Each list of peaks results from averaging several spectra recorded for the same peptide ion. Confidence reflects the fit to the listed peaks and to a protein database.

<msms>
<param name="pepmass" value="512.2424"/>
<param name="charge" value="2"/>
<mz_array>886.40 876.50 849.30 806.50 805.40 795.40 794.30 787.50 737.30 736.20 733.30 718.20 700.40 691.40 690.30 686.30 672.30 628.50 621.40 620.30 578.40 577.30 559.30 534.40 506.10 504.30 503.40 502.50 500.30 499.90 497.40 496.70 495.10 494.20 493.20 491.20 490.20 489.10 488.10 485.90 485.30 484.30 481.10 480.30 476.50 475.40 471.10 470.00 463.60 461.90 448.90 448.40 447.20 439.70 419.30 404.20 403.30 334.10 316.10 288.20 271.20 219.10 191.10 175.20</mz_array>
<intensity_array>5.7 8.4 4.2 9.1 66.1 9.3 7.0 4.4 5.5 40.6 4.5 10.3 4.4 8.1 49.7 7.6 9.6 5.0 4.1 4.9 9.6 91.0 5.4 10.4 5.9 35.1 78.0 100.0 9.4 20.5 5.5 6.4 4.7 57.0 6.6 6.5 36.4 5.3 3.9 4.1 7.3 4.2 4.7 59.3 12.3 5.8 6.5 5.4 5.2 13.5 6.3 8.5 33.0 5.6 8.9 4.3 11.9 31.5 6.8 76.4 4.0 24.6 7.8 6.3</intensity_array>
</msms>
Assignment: M[+15.9949]ADLSSDLR (near certain)
Chemical formula: C40H70N12O17S
Calculated monoisotopic mass: 1022.4703 Da
Intensity explained: 51%
Bonds covered: 8 of 8
From protein: Protein transport protein sec22 (sec22, Q9Y7L0)
Protein positions: 165-173
Stretches of unproven order: none
Peak identities: 175.20 (y1); 191.10 (a2); 219.10 (b2); 271.20 (y2-NH3); 288.20 (y2); 316.10 (b3-H2O); 334.10 (b3); 403.30 (y3); 404.20 (y3+i); 447.20 (b4); 448.40 (b4+i); 490.20 (y4); 491.20 (y4+i); 559.30 (y5-H2O); 577.30 (y5); 578.40 (y5+i); 672.30 (y6-H2O); 690.30 (y6); 691.40 (y6+i); 718.20 (b7-H2O); 736.20 (b7); 737.30 (b7+i); 805.40 (y7); 806.50 (y7+i); 849.30 (b8); 876.50 (y8)

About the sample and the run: The sample was taken from Schizosaccharomyces pombe. Fragmentation: CID. The fragment scans are low resolution (about ±0.5 m/z).